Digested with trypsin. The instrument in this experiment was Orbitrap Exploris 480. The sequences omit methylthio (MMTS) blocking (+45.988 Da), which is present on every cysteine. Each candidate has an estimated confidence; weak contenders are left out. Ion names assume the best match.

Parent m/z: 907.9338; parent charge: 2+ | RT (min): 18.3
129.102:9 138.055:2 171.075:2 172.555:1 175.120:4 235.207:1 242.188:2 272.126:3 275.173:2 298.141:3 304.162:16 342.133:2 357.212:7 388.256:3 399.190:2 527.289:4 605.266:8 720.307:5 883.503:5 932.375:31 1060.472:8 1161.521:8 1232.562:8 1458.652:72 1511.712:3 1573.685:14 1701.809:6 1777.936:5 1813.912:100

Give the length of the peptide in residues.
Its length is 15 residues.

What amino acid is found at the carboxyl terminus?
Residue: arginine (R).

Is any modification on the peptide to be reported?
None.

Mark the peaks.
- y1, 175.12
- y2, 304.16
- y4, 605.27
- y5, 720.31
- y7, 932.38
- y8, 1060.47
- y9, 1161.52
- y10, 1232.56
- y12, 1458.65
- y13, 1573.69
- b2, 242.19
- b3, 357.21
- b8, 883.50
- b13, 1511.71
- internal PEA, 298.14
- internal DPE, 342.13
- internal PEAT, 399.19
- internal PEATK, 527.29

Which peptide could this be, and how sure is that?
1. IKDPEATKPDDWDER 0.99

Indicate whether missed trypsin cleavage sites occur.
1, namely after K2.

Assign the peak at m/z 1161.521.
mz=1161.521; ion=y9; description=the last 9 residues (TKPDDWDER), charge 1+

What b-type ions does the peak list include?
b2, b3, b8 and b13.

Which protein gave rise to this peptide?
Calreticulin (EOD39_7795, A0A444U5Q0, Acipenser ruthenus), residues 206 to 220.